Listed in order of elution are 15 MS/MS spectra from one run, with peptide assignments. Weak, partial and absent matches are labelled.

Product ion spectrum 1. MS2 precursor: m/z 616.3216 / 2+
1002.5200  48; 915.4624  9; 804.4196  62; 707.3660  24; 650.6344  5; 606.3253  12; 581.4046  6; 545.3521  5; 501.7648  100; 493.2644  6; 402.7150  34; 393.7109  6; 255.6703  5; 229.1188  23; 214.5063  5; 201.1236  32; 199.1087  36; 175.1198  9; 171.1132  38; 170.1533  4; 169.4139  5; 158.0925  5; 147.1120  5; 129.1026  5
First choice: VEPTPTTTTQR with an M+1 precursor
Match confidence: 99%
Modified residues: none; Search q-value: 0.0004; Organism: Dictyostelium discoideum
Identified fragments: 158.09 is y1-17, 171.11 is internal PT-28, 175.12 is y1, 199.11 is internal PT, 201.12 is a2, 229.12 is b2, 393.71 is y7-18^2, 402.72 is y7^2, 501.76 is y9^2, 606.33 is y5, 707.37 is y6, 804.42 is y7, 1002.52 is y9

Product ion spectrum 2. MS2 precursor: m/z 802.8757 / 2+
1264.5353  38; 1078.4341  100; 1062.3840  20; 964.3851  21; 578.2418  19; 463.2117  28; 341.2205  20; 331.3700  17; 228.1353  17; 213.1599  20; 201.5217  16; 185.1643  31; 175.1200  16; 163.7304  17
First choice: IVQSVNNNSADQC(+57.02)R
Match confidence: 99%
Modified residues: carbamidomethylation on C13; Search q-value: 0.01; Organism: Dictyostelium discoideum
Identified fragments: 175.12 is y1, 185.16 is a2, 213.16 is b2, 228.14 is internal VQ, 341.22 is b3, 463.21 is y3, 578.24 is y4, 964.39 is y8, 1078.43 is y9, 1264.54 is y11

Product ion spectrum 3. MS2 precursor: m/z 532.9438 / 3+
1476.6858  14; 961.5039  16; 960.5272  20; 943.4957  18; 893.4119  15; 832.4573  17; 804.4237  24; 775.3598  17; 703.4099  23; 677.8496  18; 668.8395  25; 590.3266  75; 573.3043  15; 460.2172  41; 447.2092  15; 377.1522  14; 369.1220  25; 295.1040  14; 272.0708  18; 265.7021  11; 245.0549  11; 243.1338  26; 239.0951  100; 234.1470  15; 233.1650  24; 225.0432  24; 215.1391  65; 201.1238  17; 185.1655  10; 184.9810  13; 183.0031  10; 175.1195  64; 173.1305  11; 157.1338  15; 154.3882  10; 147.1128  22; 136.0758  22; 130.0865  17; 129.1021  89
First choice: LEQQHQEISQSIR with an M+1 precursor
Match confidence: 99%
Modified residues: none; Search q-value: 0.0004; Organism: Dictyostelium discoideum
Identified fragments: 175.12 is y1, 215.14 is a2, 243.13 is b2, 447.21 is b7^2, 573.30 is y5-17, 590.33 is y5, 668.84 is y11-17^2, 703.41 is y6, 832.46 is y7, 893.41 is b7

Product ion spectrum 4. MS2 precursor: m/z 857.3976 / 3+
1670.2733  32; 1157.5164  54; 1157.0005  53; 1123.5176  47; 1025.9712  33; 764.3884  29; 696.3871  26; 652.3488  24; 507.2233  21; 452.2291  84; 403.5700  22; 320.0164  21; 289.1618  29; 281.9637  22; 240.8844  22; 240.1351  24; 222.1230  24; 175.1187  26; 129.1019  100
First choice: RKQFDDNNNSNINDNQSIYNR with an M+1 precursor
Match confidence: 90%
Modified residues: none; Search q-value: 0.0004; Organism: Dictyostelium discoideum
Identified fragments: 175.12 is y1, 289.16 is y2, 452.23 is y3, 652.35 is y5, 1123.52 is y9

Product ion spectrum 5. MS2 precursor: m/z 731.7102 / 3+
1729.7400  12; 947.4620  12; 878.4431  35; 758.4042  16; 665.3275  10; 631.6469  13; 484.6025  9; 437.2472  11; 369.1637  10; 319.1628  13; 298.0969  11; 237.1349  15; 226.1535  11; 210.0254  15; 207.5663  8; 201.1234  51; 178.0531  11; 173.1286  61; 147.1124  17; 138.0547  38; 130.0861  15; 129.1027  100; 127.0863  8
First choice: TVVHC(+57.02)SSNGPLGPKPTQIGDK with an M+1 precursor
Match confidence: 90%
Modified residues: carbamidomethylation on C5; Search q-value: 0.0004; Organism: Dictyostelium discoideum
Identified fragments: 129.10 is y1-18, 130.09 is y1-17, 147.11 is y1, 173.13 is a2, 201.12 is b2, 226.15 is internal PK, 237.13 is internal VH, 298.10 is internal HC(+57.02), 319.16 is y3, 437.25 is b4, 631.65 is y18^3, 758.40 is y7, 878.44 is y17^2

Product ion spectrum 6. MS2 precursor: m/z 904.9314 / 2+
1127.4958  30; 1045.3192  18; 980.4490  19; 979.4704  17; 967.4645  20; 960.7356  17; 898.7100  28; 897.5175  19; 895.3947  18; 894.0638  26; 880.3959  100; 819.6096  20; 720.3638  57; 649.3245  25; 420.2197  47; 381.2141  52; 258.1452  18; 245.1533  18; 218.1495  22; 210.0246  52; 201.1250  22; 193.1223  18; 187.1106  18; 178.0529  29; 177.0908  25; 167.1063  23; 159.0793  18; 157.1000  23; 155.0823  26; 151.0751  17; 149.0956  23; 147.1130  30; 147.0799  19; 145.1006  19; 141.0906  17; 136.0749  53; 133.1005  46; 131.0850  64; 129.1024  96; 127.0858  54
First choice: GPSGPATLC(+57.02)NAC(+57.02)GLAYAK with an M+1 precursor
Match confidence: 75%
Competing matches: something unlisted (confidence 25%)
Identified fragments: 127.09 is a2, 129.10 is y1-18, 136.07 is immonium Y, 147.11 is y1, 155.08 is b2, 201.13 is y2-17, 218.15 is y2, 381.21 is y3, 967.46 is y9, 1127.50 is y10

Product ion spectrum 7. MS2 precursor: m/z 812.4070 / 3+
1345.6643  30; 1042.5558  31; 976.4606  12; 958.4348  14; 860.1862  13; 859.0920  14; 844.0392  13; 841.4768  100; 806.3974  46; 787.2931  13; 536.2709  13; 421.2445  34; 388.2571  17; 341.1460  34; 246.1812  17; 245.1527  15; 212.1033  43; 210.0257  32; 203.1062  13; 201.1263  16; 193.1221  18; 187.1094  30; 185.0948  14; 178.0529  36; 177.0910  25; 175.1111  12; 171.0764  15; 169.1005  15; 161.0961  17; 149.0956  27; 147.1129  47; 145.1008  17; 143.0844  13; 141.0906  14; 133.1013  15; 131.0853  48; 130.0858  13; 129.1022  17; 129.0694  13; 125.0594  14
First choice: VSTQTTEQTISTDSNPNELAAVK with an M+1 precursor
Match confidence: 90%
Modified residues: none; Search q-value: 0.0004; Organism: Dictyostelium discoideum
Identified fragments: 129.10 is y1-18, 130.09 is y1-17, 147.11 is y1, 169.10 is b2-18, 187.11 is b2, 212.10 is internal NP, 246.18 is y2, 341.15 is internal PNE, 388.26 is y4, 421.24 is y8^2, 806.40 is prec-17^3, 841.48 is y8, 976.46 is b9, 1042.56 is y10, 1345.66 is y13

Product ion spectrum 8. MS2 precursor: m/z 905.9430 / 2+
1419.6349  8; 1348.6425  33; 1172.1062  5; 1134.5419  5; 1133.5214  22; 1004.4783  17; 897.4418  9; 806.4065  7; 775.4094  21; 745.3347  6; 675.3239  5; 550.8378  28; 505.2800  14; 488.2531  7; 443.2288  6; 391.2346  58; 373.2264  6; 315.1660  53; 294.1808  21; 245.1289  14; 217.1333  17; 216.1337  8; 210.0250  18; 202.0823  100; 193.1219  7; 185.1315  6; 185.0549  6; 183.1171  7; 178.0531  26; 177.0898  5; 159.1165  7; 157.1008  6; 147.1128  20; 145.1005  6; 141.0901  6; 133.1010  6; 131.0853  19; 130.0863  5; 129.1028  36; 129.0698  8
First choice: SNLFSKENDGGGVNPFK with an M+1 precursor
Match confidence: 99%
Modified residues: none; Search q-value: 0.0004; Organism: Dictyostelium discoideum
Identified fragments: 129.10 is y1-18, 130.09 is y1-17, 147.11 is y1, 185.05 is b2-17, 202.08 is b2, 216.13 is internal SK, 217.13 is internal PF-28, 245.13 is internal PF, 294.18 is y2, 315.17 is b3, 373.23 is y3-18, 391.23 is y3, 488.25 is y4-17, 505.28 is y4, 775.41 is y8, 806.41 is b7, 1004.48 is y10, 1133.52 is y11, 1348.64 is y13

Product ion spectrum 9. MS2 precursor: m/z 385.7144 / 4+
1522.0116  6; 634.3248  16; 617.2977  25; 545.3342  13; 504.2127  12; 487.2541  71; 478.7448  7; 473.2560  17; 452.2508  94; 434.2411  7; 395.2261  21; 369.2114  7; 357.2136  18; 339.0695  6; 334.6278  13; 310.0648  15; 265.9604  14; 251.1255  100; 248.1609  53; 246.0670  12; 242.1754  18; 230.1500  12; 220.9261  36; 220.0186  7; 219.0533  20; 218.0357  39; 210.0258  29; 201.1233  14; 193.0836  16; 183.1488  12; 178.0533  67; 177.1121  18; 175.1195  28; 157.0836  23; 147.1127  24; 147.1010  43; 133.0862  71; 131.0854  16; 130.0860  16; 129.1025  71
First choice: KMEDIKEVLGFTK with an M+2 precursor
Match confidence: 99%
Modified residues: none; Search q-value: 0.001; Organism: Dictyostelium discoideum
Identified fragments: 129.10 is y1-18, 130.09 is y1-17, 147.11 is y1, 230.15 is y2-18, 248.16 is y2, 357.21 is internal DIK, 395.23 is y3, 434.24 is y4-18, 452.25 is y4, 478.74 is b8-17^2, 487.25 is b8^2, 504.21 is b4, 617.30 is b5

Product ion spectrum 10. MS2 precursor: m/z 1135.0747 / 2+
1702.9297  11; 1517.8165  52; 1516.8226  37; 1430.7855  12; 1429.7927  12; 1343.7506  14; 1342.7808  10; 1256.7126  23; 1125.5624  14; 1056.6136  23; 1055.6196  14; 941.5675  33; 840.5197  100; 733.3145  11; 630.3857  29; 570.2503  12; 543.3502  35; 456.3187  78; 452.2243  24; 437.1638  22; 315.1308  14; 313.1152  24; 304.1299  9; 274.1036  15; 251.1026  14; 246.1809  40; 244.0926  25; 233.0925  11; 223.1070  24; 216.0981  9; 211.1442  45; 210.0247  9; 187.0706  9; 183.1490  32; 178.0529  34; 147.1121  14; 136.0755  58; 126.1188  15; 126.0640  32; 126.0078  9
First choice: YSADQSVSSSSLNTPLSSPIVK with an M+2 precursor
Match confidence: 99%
Modified residues: none; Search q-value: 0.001; Organism: Dictyostelium discoideum
Identified fragments: 136.08 is immonium Y, 147.11 is y1, 183.15 is internal PL-28, 187.07 is internal AD, 211.14 is internal PL, 216.10 is internal QS, 223.11 is a2, 233.09 is b2-18, 244.09 is internal DQ, 246.18 is y2, 251.10 is b2, 274.10 is internal SAD, 304.13 is b3-18, 315.13 is internal ADQ, 437.16 is b4, 456.32 is y4, 543.35 is y5, 630.39 is y6, 733.31 is b7-18, 840.52 is y8, 941.57 is y9, 1055.62 is y10, 1056.61 is y10 M+1, 1125.56 is prec-17^2, 1429.79 is y14, 1430.79 is y14 M+1, 1516.82 is y15, 1517.82 is y15 M+1, 1702.93 is y17

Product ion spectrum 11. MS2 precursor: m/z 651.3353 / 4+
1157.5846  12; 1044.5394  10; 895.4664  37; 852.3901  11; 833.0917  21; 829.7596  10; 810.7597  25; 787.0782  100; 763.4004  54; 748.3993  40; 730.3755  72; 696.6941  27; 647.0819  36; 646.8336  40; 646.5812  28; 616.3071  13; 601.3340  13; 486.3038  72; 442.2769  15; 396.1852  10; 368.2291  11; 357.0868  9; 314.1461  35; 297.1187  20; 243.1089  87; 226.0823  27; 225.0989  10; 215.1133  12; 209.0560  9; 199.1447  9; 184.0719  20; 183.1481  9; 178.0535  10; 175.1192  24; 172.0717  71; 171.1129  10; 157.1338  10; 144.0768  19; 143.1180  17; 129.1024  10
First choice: NGAAVTGVTDRNTVVNHFFDTPIR with an M+1 precursor
Match confidence: 99%
Modified residues: none; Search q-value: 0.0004; Organism: Dictyostelium discoideum
Identified fragments: 143.12 is internal AV-28, 144.08 is a2, 171.11 is internal AV, 172.07 is b2, 175.12 is y1, 199.14 is internal VV, 215.11 is a3, 225.10 is b3-18, 226.08 is b3-17, 243.11 is b3, 297.12 is b4-17, 314.15 is b4, 368.23 is y3-17, 396.19 is b5-17, 486.30 is y4, 601.33 is y5, 646.58 is prec-18^4, 646.83 is prec-17^4, 647.08 is prec-17^4 M+1, 696.69 is y18^3, 730.38 is y19^3, 748.40 is y6, 763.40 is y20^3, 787.08 is y21^3, 810.76 is y22^3, 829.76 is y23^3, 895.47 is y7, 1044.54 is y18^2

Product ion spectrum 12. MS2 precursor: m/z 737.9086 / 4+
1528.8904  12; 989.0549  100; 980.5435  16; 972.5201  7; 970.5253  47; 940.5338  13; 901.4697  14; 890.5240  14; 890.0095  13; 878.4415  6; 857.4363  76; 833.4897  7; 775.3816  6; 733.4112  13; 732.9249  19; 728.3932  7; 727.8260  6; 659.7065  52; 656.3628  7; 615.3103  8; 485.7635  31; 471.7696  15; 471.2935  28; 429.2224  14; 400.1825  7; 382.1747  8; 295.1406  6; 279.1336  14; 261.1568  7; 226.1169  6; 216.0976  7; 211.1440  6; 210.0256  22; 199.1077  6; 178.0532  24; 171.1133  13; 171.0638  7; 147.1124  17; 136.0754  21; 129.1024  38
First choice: SNKDLGLEIPTNSITSSVSLYKKPLNK with an M+2 precursor
Match confidence: 90%
Modified residues: none; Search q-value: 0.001; Organism: Dictyostelium discoideum
Identified fragments: 129.10 is y1-18, 136.08 is immonium Y, 147.11 is y1, 171.11 is internal LG, 199.11 is internal PT, 211.14 is internal IP, 216.10 is internal TN, 261.16 is y2, 400.18 is internal PTNS, 429.22 is b8^2, 471.29 is y4, 485.76 is b9^2, 615.31 is b6, 659.71 is y18^3, 728.39 is b7, 732.92 is y13^2, 857.44 is b8, 890.01 is y16^2, 940.53 is y17^2, 970.53 is b9, 980.54 is y18-17^2, 989.05 is y18^2

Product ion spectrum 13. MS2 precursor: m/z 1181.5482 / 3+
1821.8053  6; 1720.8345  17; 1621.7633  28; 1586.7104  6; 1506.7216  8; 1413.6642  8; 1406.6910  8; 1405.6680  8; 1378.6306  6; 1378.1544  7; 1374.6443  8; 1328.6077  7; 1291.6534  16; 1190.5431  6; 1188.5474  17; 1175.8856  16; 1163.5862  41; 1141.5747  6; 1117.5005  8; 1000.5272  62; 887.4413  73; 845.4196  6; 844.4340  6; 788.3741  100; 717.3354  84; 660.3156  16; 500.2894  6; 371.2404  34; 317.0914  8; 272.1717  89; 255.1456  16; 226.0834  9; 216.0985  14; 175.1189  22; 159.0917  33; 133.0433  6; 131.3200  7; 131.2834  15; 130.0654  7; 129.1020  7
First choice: NKGTNTIDGSEAWC(+57.02)SSIVDTNQYIVAGC(+57.02)EVPR with an M+1 precursor
Match confidence: 98%
Modified residues: carbamidomethylation on C14 and carbamidomethylation on C28; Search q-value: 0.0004
Identified fragments: 133.04 is immonium C(cam), 159.09 is immonium W, 175.12 is y1, 216.10 is internal TN, 255.15 is y2-17, 272.17 is y2, 371.24 is y3, 500.29 is y4, 660.32 is y5, 717.34 is y6, 788.37 is y7, 887.44 is y8, 1000.53 is y9, 1117.50 is b11, 1163.59 is y10, 1188.55 is b12, 1291.65 is y11, 1374.64 is b13, 1506.72 is y13, 1621.76 is y14, 1720.83 is y15, 1821.81 is b17

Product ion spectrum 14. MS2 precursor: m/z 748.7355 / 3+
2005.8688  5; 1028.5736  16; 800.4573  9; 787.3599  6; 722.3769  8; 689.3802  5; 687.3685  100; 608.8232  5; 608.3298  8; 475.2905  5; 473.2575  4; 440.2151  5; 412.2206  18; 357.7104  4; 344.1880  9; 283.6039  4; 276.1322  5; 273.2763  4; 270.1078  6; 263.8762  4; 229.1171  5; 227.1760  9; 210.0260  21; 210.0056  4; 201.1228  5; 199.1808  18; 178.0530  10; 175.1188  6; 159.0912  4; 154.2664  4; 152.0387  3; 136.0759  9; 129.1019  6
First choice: LIFQSVQEGNVDLIPDGGITK with an M+1 precursor
Match confidence: 90%
Modified residues: none; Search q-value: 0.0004; Organism: Dictyostelium discoideum
Identified fragments: 129.10 is y1-18, 199.18 is a2, 201.12 is y4-17^2, 227.18 is b2, 229.12 is internal DL, 270.11 is internal PDG, 344.19 is y7^2, 440.22 is internal PDGGI, 475.29 is y5, 687.37 is y7, 800.46 is y8, 1028.57 is y10

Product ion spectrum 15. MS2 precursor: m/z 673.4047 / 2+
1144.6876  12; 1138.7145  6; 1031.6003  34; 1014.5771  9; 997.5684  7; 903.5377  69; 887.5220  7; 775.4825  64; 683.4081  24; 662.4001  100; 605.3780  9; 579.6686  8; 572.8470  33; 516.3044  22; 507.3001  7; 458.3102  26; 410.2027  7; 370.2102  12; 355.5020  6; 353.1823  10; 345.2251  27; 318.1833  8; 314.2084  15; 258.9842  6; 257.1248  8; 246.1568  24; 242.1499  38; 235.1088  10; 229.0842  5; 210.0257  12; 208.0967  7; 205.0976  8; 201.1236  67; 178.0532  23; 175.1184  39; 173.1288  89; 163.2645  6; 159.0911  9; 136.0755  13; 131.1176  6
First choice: SILQQLGFLVAR with an M+1 precursor
Match confidence: 99%
Modified residues: none; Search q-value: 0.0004; Organism: Dictyostelium discoideum
Identified fragments: 173.13 is a2, 175.12 is y1, 201.12 is b2, 205.10 is internal GF, 242.15 is internal LQ, 246.16 is y2, 257.12 is internal QQ, 314.21 is b3, 318.18 is internal LGF, 345.23 is y3, 370.21 is internal LQQ, 458.31 is y4, 516.30 is y9^2, 572.85 is y10^2, 605.38 is y5, 662.40 is y6, 683.41 is b6, 775.48 is y7, 903.54 is y8, 1014.58 is y9-17, 1031.60 is y9, 1144.69 is y10

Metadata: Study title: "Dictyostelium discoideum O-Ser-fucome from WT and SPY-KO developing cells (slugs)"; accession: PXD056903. Source organism: Dictyostelium discoideum. O-fucosylated proteins of Dictyostelium discoideum slugs were captured by immunoprecipitation with anti-O-Ser-fucose antibodies. Wild-type AX3 was compared with a spy knockout lacking the O-fucosyltransferase, using three biological replicates with three technical replicates each. The digesting enzyme was trypsin. Instrument and fragmentation method: Q Exactive Plus, HCD.